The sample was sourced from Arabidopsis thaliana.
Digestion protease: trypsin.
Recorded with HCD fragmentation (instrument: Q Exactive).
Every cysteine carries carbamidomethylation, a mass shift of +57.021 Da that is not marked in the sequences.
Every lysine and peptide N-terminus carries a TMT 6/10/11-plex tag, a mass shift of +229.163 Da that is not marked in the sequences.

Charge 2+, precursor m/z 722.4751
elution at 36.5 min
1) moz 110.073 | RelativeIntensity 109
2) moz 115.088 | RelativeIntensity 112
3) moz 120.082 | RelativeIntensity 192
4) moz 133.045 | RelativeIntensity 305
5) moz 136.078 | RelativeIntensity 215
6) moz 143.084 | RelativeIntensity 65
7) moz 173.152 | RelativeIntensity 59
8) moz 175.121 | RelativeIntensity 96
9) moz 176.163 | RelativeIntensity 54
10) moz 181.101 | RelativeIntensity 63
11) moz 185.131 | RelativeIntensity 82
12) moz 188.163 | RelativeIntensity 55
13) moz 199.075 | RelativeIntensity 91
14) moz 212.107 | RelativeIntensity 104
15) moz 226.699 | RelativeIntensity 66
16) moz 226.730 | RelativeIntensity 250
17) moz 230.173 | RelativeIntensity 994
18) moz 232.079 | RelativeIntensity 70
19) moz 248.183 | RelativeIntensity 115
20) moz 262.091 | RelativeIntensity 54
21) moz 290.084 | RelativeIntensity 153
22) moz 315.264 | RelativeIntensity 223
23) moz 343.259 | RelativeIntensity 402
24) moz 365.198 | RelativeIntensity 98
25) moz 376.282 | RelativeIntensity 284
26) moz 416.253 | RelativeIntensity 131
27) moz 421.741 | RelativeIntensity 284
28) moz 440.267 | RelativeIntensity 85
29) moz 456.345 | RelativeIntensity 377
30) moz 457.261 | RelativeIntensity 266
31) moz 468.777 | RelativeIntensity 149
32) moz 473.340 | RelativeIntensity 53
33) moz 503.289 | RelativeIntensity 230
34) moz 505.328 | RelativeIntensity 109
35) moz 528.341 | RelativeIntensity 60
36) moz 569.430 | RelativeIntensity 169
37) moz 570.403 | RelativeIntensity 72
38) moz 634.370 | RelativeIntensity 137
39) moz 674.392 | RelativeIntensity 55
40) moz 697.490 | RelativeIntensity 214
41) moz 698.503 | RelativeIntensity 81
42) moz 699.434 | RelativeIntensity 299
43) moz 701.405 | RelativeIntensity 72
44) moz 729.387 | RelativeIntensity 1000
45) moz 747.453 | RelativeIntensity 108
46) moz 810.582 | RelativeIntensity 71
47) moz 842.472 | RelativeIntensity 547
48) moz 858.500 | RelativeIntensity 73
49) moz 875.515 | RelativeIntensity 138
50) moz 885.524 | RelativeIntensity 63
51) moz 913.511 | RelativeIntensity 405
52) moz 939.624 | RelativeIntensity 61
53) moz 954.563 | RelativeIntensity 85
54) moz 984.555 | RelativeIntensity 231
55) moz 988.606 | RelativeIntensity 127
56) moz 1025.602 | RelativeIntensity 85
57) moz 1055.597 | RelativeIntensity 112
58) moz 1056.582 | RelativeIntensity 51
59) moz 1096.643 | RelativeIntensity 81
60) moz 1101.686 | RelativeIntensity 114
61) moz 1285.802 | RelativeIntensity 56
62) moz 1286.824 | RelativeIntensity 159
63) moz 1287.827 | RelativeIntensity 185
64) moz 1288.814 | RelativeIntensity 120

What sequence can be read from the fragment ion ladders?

A precursor at m/z 722.4751 with charge 2+ means a neutral mass of 1442.936 Da.

From the C-terminus, the y series, with water plus one proton (19.018) as its origin:
y1 376.282: +357.264 = K(+229.16)
y2 505.328: +129.046 = E
y3 634.370: +129.042 = E
y4 747.453: +113.083 = L/I
y5 875.515: +128.062 = Q
y6 988.606: +113.091 = L/I
y7 1101.686: +113.080 = L/I
Step from the final y ion to the whole peptide (MH+): 342.26 = L/I with the terminal +229.16

b ladder (N-terminus first), start = proton (1.007):
b1 343.259: +342.252 = L/I with the terminal +229.16
b2 456.345: +113.086 = L/I
b3 569.430: +113.085 = L/I
b4 697.490: +128.060 = Q
b5 810.582: +113.092 = L/I
b6 939.624: +129.042 = E
Delta mass, final b ion to full peptide (MH+ minus water): 486.31 = a gap consistent with E + K(+229.16)

With a calculated mass of 1442.911 Da, LLLQIEEK is the matched peptide. These steps cannot tell L from I.

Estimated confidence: very high, 99%
Peak assignments: whole tag (230.17); a1 (315.26); b1 (343.26); y1 (376.28); b2 (456.35); y2 (505.33); b3 (569.43); y3 (634.37); b4 (697.49); b4 M+1 (698.50); y4 (747.45); b5 (810.58); y5 (875.52); b6 (939.62); y6 (988.61); y7 (1101.69)